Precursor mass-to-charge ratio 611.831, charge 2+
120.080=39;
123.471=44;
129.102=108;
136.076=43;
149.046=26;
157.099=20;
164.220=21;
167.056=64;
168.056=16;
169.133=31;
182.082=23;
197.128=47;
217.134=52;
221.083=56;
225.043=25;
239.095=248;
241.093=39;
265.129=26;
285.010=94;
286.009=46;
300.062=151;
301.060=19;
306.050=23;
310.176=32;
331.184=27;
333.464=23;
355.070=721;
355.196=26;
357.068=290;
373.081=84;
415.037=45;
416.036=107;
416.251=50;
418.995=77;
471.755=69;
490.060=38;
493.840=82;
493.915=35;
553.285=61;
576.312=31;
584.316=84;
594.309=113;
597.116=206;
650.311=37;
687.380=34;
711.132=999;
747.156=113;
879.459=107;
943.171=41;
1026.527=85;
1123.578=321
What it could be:
  VPFTKNPEKY, probability 99%
Chemical formula: C58H87N13O16; Calculated monoisotopic mass: 1221.6394 Da; Cleavages seen: 7 of 9; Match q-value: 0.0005; Species: Homo sapiens; Neutral mass: 1221.647 Da
Ions assigned: 120.080 -> imm(F); 136.076 -> imm(Y); 169.133 -> a2; 182.082 -> y1; 197.128 -> b2; 310.176 -> y2; 553.285 -> y9-H2O^2; 650.311 -> y5; 687.380 -> b6; 879.459 -> y7; 1026.527 -> y8; 1123.578 -> y9

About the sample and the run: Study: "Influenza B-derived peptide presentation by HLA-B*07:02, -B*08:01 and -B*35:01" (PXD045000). The origin of the sample is Homo sapiens. Experimental condition: strain: C1R.B*35:01; material: B-lymphoblastoid cells; genotype: transfected with HLA-B*35:01; treatment: uninfected; extract: HLA class I peptides immunopurified with W6/32 antibody; fraction: pool 2. Proteolytic digestion was not part of the sample preparation. For these measurements the instrument was Q Exactive.